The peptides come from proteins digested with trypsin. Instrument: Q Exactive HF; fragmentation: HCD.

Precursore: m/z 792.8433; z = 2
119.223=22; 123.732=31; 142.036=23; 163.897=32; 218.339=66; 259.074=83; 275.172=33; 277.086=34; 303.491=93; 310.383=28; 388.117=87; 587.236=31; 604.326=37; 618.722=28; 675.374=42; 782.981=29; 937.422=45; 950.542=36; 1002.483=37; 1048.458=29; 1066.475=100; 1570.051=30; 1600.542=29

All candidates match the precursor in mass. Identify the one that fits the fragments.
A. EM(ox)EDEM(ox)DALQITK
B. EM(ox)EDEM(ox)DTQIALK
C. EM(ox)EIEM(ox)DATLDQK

C fits best. The b and y ions that match come to 1 for A, 1 for B and 6 for C.

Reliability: very strong, 99%
Peak labels: 259.074: b2-H2O, 275.172: y2, 277.086: b2, 388.117: b3-H2O, 604.326: y5, 675.374: y6, 937.422: y8, 1002.483: y9-CH4SO, 1048.458: y9-H2O, 1066.475: y9